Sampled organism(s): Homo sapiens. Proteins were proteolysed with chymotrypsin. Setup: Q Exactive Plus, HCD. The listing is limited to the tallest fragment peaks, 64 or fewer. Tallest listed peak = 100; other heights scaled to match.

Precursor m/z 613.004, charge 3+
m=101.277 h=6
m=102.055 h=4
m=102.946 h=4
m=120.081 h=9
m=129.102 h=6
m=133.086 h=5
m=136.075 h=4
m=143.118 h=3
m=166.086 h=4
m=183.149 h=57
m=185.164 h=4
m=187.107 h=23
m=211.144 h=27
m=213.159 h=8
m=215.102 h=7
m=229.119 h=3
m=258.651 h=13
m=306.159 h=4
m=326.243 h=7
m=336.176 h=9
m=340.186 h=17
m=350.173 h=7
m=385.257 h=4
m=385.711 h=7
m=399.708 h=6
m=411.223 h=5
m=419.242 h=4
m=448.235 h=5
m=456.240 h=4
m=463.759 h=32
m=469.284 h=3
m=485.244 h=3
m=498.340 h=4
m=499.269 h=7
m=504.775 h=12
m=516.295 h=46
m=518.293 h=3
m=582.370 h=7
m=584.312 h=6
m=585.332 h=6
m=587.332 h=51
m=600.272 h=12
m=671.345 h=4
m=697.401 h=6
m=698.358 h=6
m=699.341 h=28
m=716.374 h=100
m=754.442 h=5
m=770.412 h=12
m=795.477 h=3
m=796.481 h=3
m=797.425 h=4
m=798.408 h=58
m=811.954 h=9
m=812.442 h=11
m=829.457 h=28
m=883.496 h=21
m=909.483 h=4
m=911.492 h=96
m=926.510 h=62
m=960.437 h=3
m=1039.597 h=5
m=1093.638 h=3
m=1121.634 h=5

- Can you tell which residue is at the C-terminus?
  Residue: methionine (M).

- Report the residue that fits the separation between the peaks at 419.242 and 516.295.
  With a residue mass of 97.053, proline (P) matches the gap of 97.053.

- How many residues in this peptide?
  16 residues long.

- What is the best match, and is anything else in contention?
  DVDNRVVLPIEAPIRM
Reliability: 99%

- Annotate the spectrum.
  306.159 [y2] | 419.242 [y3] | 516.295 [y4] | 258.651 [y4(2+)] | 587.332 [y5] | 716.374 [y6] | 829.457 [y7] | 926.510 [y8] | 463.759 [y8(2+)] | 1039.597 [y9] | 754.442 [y13(2+)] | 811.954 [y14(2+)] | 215.102 [b2] | 600.272 [b5] | 699.341 [b6] | 350.173 [b6(2+)] | 798.408 [b7] | 399.708 [b7(2+)] | 911.492 [b8] | 504.775 [b9(2+)] | 1121.634 [b10] | 499.269 [y4-NH3] | 698.358 [y6-H2O] | 909.483 [y8-NH3] | 187.107 [a2] | 671.345 [a6] | 770.412 [a7] | 883.496 [a8] | 1093.638 [a10] | 183.149 [LP-CO internal] | 185.164 [VL-CO internal] | 211.144 [LP internal] | 213.159 [VL internal] | 340.186 [PIE internal] | 411.223 [PIEA internal] | 469.284 [NRVV internal] | 485.244 [VDNR internal] | 102.055 [imm(E)]